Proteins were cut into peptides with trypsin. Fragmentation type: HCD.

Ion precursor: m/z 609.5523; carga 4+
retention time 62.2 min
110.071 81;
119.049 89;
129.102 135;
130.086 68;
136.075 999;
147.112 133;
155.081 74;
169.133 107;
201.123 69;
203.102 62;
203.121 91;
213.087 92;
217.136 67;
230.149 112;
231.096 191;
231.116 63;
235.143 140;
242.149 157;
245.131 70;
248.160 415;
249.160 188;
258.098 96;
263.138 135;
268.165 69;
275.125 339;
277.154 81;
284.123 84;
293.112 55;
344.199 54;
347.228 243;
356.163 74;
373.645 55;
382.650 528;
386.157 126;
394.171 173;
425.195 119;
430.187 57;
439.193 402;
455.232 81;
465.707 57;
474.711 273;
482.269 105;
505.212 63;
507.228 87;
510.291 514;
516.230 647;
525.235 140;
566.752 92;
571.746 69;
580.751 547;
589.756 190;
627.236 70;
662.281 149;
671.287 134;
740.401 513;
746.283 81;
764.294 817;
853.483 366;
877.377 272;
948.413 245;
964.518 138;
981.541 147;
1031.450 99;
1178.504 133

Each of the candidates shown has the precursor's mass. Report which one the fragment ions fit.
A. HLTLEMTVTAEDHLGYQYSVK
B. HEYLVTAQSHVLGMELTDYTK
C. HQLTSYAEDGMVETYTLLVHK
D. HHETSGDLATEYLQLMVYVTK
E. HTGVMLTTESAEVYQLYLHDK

D (HHETSGDLATEYLQLMVYVTK).

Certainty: 99%
Fragment matches:
y1: 147.112
y2: 248.160
y3: 347.228
y4: 510.291
y6: 740.401
y7: 853.483
y8: 981.541
b2: 275.125
b4: 505.212
b7: 764.294
b7++: 382.650
b8: 877.377
b8++: 439.193
b9: 948.413
b9++: 474.711
b10++: 525.235
b11: 1178.504
b11++: 589.756
b12++: 671.287
y1-H2O: 129.102
y1-NH3: 130.086
y2-H2O: 230.149
y8-NH3: 964.518
y8-H2O++: 482.269
b3-H2O: 386.157
b7-H2O: 746.283
b7-H2O++: 373.645
b8-H2O++: 430.187
b9-H2O++: 465.707
b10-H2O: 1031.450
b10-H2O++: 516.230
b11-H2O++: 580.751
b12-H2O++: 662.281
internal-VT: 201.123
internal-ET-CO: 203.102
internal-MV-CO: 203.121
internal-ET-H2O: 213.087
internal-LM-CO: 217.136
internal-ET: 231.096
internal-MV: 231.116
internal-VY-CO: 235.143
internal-LQ: 242.149
internal-LM: 245.131
internal-YL-CO: 249.160
internal-VY: 263.138
internal-YL: 277.154
internal-EY: 293.112
internal-LMV: 344.199
immonium H: 110.071
immonium Y: 136.075